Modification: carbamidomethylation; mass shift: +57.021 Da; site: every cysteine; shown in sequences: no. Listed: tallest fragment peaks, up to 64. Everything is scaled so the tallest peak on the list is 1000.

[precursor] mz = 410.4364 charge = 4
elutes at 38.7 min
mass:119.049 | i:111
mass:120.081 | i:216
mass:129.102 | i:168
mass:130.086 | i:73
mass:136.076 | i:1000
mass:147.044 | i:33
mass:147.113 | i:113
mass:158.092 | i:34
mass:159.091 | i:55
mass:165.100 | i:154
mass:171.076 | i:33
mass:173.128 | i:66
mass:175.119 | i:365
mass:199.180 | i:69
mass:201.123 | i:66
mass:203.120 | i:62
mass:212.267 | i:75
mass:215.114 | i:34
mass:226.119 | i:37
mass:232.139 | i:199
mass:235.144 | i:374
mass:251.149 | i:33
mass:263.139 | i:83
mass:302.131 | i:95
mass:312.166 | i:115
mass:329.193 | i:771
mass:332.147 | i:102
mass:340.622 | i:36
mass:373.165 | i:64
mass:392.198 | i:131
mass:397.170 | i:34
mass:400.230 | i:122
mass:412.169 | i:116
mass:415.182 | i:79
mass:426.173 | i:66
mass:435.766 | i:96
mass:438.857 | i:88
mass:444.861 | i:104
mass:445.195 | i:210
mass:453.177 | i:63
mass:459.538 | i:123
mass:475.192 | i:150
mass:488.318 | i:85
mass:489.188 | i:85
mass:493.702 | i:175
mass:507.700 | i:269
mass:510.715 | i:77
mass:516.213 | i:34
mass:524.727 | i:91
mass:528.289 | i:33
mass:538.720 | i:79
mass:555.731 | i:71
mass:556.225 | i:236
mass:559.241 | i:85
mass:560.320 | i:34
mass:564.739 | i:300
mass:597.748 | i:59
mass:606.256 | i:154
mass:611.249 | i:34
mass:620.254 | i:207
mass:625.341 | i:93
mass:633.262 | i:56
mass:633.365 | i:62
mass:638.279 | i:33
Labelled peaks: 136.076: Imm-Y | 158.092: y1-NH3 | 165.100: y3²⁺ | 173.128: int(VT-CO) | 175.119: y1 | 201.123: int(VT) | 215.114: y2-NH3 | 226.119: int(PQ) | 232.139: y2 | 235.144: a2 | 263.139: b2 | 312.166: y3-NH3 | 329.193: y3 | 400.230: y4 | 445.195: y8²⁺ | 510.715: y9²⁺ | 528.289: y5 | 559.241: y10²⁺ | 625.341: y6 | 638.279: y12²⁺
Matches: {"YVTSAPMPEPQAPGR + a calcium ion in place of two protons (+37.947 Da) (site open)": "90%"}
Measured neutral mass: 1637.716 Da

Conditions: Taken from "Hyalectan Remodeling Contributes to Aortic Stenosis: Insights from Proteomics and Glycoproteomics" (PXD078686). organism=Homo sapiens. The sample: material: aortic valve leaflet; extract: 4 M guanidine hydrochloride extract (core matrisome), deglycosylated. The proteins underwent trypsin digestion. The mass spectrometer used was Q Exactive HF, with HCD as the fragmentation method.